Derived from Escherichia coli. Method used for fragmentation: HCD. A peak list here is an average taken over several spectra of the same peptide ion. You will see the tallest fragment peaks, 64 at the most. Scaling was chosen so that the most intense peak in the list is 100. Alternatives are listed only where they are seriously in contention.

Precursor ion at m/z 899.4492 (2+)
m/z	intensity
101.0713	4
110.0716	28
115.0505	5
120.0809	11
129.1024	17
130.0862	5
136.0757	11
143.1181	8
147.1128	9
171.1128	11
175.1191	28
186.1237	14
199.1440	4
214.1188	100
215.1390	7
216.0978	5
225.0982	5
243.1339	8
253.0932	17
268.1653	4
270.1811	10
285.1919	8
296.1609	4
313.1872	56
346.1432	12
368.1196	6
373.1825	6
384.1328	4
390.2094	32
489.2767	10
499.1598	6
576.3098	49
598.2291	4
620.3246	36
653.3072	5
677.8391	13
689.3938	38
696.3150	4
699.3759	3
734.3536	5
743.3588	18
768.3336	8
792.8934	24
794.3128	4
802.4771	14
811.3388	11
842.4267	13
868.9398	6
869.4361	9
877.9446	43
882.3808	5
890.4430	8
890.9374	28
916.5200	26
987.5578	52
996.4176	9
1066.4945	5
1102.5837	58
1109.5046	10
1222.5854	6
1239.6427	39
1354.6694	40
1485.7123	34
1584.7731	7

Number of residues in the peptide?
16 residues in total.

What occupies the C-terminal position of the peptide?
Arginine, written R.

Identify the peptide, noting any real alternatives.
(carb)-AVVMDHDANIISVSQR (confidence 99%)

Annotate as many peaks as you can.
175.1191: y1
390.2094: y3
489.2767: y4
576.3098: y5
689.3938: y6
802.4771: y7
916.5200: y8
987.5578: y9
1102.5837: y10
1239.6427: y11
620.3246: y11++
1354.6694: y12
677.8391: y12++
1485.7123: y13
743.3588: y13++
1584.7731: y14
792.8934: y14++
842.4267: y15++
115.0505: b1
214.1188: b2
313.1872: b3
696.3150: b6
811.3388: b7
882.3808: b8
996.4176: b9
1109.5046: b10
1222.5854: b11
373.1825: y3-NH3
734.3536: y13-H2O++
186.1237: a2
285.1919: a3
890.4430: precursor-H2O++
890.9374: precursor-NH3++
199.1440: internal VV
216.0978: internal SQ
225.0982: internal DH-CO
253.0932: internal DH
346.1432: internal VMD
368.1196: internal DHD
384.1328: internal MDH
499.1598: internal MDHD
101.0713: imm(Q)
110.0716: imm(H)

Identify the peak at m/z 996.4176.
Peak at m/z 996.4176, assigned b9: the first 9 residues (AVVMDHDAN), charge 1+.

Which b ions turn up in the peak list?
b1, b2, b3, b6, b7, b8, b9, b10 and b11.

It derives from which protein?
Glycerol kinase (glpK, P0A6F3), residues 19 to 34.

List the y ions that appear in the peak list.
y1, y3, y4, y5, y6, y7, y8, y9, y10, y11, y12, y13, y14 and y15.